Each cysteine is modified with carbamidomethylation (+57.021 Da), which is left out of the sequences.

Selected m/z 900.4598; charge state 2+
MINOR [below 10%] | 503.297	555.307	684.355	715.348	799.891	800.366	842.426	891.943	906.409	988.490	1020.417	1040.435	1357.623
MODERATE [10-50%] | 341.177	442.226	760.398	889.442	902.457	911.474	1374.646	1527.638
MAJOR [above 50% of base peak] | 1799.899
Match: IAQLEEQVEQEAREK (99%)
Mods: none
Formula: C75H126N22O29
Error: -0.6 ppm
Matched intensity: 74%
Bonds covered: 7 of 14
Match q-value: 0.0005
Source protein: Myosin-11 (Myh11, O08638)
Protein positions: 1823-1837
Neutral mass: 1798.905 Da
Stretches of unproven order: I1-L4, Q10-E11, A12-K15
Interpreted peaks: int AQLE 442.226 | y4 503.297 | b5 555.307 | b6 684.355 | y6 760.398 | y13-NH3++ 799.891 | y7 889.442 | parent-NH3++ 891.943 | b8 911.474 | y8 988.490 | y11-NH3 1357.623 | y11 1374.646 | parent 1799.899

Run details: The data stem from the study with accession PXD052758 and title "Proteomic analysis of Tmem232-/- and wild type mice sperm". The sample was obtained from Mus musculus. Recorded for this sample: material: sperm from caudal epididymis; time: 8 weeks old; multiplexed genotypes: Tmem232 knockout and wild type. Proteolytic enzyme: trypsin. Measured on timsTOF Pro. Processing: isotope clusters collapsed and converted to charge 1; other peaks left as measured.